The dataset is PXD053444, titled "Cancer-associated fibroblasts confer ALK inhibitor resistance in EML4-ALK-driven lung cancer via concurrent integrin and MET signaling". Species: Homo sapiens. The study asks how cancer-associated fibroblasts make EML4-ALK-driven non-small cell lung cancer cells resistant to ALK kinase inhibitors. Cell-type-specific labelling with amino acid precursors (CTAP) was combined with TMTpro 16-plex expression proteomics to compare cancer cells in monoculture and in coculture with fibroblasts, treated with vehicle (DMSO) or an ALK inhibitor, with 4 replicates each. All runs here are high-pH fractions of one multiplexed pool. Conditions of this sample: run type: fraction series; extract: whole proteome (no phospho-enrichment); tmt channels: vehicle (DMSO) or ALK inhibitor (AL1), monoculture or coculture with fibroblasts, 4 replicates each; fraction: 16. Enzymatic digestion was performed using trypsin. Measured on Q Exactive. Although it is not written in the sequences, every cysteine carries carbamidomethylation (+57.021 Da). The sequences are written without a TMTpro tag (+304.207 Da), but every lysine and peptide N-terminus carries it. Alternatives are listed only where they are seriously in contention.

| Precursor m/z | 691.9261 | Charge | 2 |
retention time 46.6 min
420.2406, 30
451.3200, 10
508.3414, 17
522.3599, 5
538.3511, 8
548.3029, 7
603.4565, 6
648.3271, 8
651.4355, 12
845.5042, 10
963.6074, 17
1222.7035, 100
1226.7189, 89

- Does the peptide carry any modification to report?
  No, none.

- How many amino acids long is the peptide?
  Residues: 7.

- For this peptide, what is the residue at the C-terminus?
  K (lysine).

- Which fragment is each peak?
  420.2406 b_1 | 451.3200 y_1 | 538.3511 y_2 | 548.3029 b_2 | 651.4355 y_3 | 845.5042 b_5 | 963.6074 y_6

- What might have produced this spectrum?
  DQALLSK [0.99]

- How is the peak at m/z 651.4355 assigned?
  The m/z 651.4355 peak is y_3, meaning the last 3 residues (LSK), charge 1+.

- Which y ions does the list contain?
  y1, y2, y3 and y6.

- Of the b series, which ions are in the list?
  b1, b2 and b5.